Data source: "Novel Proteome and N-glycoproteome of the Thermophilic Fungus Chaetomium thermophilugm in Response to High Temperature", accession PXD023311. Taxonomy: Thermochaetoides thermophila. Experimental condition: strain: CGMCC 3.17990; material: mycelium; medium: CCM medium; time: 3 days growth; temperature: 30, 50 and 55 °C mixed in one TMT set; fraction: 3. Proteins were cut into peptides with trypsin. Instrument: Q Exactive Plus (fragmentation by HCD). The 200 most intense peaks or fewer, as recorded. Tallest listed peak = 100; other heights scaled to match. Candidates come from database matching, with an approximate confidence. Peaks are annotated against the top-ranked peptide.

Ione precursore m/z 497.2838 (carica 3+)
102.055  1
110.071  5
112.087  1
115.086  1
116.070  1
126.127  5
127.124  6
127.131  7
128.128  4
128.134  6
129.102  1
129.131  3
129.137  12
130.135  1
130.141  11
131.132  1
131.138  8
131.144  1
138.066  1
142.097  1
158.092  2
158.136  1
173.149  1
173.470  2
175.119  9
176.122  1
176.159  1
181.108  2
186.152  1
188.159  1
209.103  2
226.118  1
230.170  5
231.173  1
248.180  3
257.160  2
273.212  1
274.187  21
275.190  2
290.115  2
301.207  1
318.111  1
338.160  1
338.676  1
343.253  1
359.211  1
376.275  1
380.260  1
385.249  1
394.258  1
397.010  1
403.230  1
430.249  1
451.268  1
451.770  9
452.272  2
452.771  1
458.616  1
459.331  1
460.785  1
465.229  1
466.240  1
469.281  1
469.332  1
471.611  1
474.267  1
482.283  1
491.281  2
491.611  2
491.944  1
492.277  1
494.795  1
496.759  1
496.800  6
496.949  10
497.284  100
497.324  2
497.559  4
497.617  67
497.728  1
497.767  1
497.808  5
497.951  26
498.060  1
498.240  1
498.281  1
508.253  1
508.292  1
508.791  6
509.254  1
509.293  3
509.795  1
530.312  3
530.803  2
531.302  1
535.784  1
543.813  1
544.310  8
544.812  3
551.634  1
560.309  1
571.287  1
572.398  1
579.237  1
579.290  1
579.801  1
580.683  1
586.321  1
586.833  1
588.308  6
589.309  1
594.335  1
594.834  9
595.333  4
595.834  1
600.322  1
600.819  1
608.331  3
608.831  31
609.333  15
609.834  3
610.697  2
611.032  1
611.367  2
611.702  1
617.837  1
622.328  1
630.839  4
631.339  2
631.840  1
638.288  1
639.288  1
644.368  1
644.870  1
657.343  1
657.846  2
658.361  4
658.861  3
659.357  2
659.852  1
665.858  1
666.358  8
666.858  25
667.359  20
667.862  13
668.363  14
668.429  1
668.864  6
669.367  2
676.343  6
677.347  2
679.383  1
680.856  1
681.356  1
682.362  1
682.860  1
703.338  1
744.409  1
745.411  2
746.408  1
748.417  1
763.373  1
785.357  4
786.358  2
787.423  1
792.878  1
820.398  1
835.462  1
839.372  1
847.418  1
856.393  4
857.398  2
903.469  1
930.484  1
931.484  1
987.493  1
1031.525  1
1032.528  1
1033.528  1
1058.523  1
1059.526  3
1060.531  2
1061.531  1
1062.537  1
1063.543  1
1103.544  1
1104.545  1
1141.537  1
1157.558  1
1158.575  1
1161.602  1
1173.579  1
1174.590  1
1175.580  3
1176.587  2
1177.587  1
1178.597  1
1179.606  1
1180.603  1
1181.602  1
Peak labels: 102.055 -> immonium E, 112.087 -> immonium R-NH3, 126.127 -> reporter ion, 127.124 -> reporter ion, 127.131 -> reporter ion, 128.128 -> reporter ion, 128.134 -> reporter ion, 129.131 -> reporter ion, 129.137 -> reporter ion, 130.135 -> reporter ion, 130.141 -> reporter ion, 131.132 -> reporter ion, 131.138 -> reporter ion, 131.144 -> reporter ion, 158.092 -> y1-NH3, 175.119 -> y1, 176.122 -> y1 isotope, 230.170 -> intact tag, 231.173 -> intact tag isotope, 257.160 -> y2-NH3, 273.212 -> a1, 274.187 -> y2, 275.190 -> y2 isotope, 301.207 -> b1, 385.249 -> b3-H2O++, 394.258 -> b3++, 403.230 -> y3, 430.249 -> b2, 451.770 -> b4++, 452.272 -> b4++ isotope, 452.771 -> b4++ 2nd isotope, 474.267 -> y4, 491.281 -> p-H2O+++, 491.611 -> p-NH3+++, 491.944 -> p-NH3+++ isotope, 492.277 -> p-NH3+++ 2nd isotope, 497.284 -> p+++, 497.617 -> p+++ isotope, 508.791 -> b5++, 509.293 -> b5++ isotope, 509.795 -> b5++ 2nd isotope, 530.803 -> y7++, 531.302 -> y7++ isotope, 544.310 -> b6++, 544.812 -> b6++ isotope, 571.287 -> y5-NH3, 586.321 -> y8-H2O++, 588.308 -> y5, 589.309 -> y5 isotope, 600.322 -> b7-NH3++, 600.819 -> b7-NH3++ isotope, 608.831 -> b7++, 609.333 -> b7++ isotope, 609.834 -> b7++ 2nd isotope, 658.361 -> b8++, 658.861 -> b8++ isotope, 659.357 -> b8++ 2nd isotope, 659.852 -> b8++ 3rd isotope, 703.338 -> y6
Leading candidate: [TMT6plex]-AEK[TMT6plex]DNAEVR
Reliability: 0.99
Elemental formula: C57[13C]8H110N16[15N]2O21
Calculated mass: 1488.8302 Da
Precursor error: -0.4 ppm
Matched intensity: 58%
Backbone bonds with an ion: 8 of 8
From protein: T-complex protein 1 subunit eta (CTHT_0018870, G0S2X8)
Protein positions: 271-279
Observed mass: 1488.830 Da
Order not fixed by the main ion series: none